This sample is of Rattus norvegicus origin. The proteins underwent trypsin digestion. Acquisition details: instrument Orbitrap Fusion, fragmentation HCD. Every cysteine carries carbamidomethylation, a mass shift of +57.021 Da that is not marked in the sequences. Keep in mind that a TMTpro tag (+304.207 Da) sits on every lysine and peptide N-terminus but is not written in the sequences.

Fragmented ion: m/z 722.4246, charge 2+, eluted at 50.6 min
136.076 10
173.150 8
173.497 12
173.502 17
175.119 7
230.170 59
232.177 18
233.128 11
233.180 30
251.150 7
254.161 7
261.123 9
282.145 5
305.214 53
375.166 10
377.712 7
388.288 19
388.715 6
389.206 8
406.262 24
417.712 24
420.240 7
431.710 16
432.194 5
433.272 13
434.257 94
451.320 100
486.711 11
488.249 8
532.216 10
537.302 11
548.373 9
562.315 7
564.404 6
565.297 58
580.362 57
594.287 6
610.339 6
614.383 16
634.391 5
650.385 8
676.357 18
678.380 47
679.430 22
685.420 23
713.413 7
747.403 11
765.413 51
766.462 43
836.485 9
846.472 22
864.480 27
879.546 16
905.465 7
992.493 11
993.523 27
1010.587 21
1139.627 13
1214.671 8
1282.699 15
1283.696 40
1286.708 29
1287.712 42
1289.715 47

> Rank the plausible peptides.
#1 EMLSVEK: very strong, 99%

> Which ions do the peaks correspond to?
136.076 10 none
173.150 8 none
173.497 12 none
173.502 17 none
175.119 7 none
230.170 59 none
232.177 18 none
233.128 11 none
233.180 30 none
251.150 7 none
254.161 7 none
261.123 9 none
282.145 5 none
305.214 53 cleaved tag
375.166 10 none
377.712 7 none
388.288 19 none
388.715 6 none
389.206 8 none
406.262 24 a1
417.712 24 none
420.240 7 none
431.710 16 none
432.194 5 none
433.272 13 none
434.257 94 b1
451.320 100 y1
486.711 11 none
488.249 8 none
532.216 10 none
537.302 11 a2
548.373 9 none
562.315 7 none
564.404 6 none
565.297 58 b2
580.362 57 y2
594.287 6 none
610.339 6 none
614.383 16 none
634.391 5 none
650.385 8 a3
676.357 18 none
678.380 47 b3
679.430 22 y3
685.420 23 none
713.413 7 prec-18^2
747.403 11 b4-18
765.413 51 b4
766.462 43 y4
836.485 9 a5
846.472 22 b5-18
864.480 27 b5
879.546 16 y5
905.465 7 none
992.493 11 none
993.523 27 b6
1010.587 21 y6
1139.627 13 none
1214.671 8 none
1282.699 15 none
1283.696 40 none
1286.708 29 none
1287.712 42 none
1289.715 47 none

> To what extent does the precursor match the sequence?
Computed m/z 722.4223, giving +3.2 ppm error.

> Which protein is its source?
Structural maintenance of chromosomes protein 1A (Smc1a, Q9Z1M9), residues 339 to 345; number of other genes with the same peptide: 1.

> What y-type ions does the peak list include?
y1, y2, y3, y4, y5 and y6.

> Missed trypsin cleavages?
No, none.